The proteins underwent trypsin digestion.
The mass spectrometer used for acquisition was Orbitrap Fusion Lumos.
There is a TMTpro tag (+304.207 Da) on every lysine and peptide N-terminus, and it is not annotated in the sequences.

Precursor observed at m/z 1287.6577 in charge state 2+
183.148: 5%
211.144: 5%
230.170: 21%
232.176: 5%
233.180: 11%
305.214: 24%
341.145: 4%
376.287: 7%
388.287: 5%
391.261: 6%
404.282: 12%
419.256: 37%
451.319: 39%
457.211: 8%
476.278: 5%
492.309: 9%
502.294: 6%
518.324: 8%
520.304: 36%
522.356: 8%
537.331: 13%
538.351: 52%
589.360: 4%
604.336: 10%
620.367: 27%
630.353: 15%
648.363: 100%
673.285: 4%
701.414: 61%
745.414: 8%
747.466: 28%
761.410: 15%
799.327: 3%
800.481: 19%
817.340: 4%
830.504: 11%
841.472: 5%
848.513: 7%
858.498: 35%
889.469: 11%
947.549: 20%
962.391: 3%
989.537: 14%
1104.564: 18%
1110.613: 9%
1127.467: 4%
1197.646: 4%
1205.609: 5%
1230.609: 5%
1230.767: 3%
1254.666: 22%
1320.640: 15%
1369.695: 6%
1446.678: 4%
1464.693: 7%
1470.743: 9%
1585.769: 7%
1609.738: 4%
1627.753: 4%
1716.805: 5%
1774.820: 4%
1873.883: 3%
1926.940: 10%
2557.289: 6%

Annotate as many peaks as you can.
183.148 -> internal PI-CO, 211.144 -> internal PI, 305.214 -> tag ion, 391.261 -> a1, 419.256 -> b1, 451.319 -> y1, 457.211 -> internal PIMD, 492.309 -> a2, 502.294 -> b2-H2O, 520.304 -> b2, 538.351 -> y2, 620.367 -> a3, 630.353 -> b3-H2O, 648.363 -> b3, 673.285 -> internal PIMDTD, 701.414 -> y3, 745.414 -> b4, 800.481 -> y4, 830.504 -> a5, 841.472 -> b5-NH3, 858.498 -> b5, 947.549 -> y5, 989.537 -> b6, 1104.564 -> b7, 1110.613 -> y6, 1197.646 -> y7, 1205.609 -> b8, 1254.666 -> y8, 1320.640 -> b9, 1369.695 -> y9, 1446.678 -> b11-H2O, 1464.693 -> b11, 1470.743 -> y10, 1585.769 -> y11, 1609.738 -> b12-H2O, 1627.753 -> b12, 1716.805 -> y12, 1774.820 -> b13, 1873.883 -> b14, 1926.940 -> y14

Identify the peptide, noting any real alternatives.
NTQPIMDTDGSYFVYSK
Assignment confidence: firm

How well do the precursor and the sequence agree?
The calculated m/z is 1287.6557, so the error is +1.5 ppm.

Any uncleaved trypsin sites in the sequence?
It has none.

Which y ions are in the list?
y1, y2, y3, y4, y5, y6, y7, y8, y9, y10, y11, y12 and y14.

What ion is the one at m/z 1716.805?
Identity of m/z 1716.805: y12 - the last 12 residues (MDTDGSYFVYSK), charge 1+.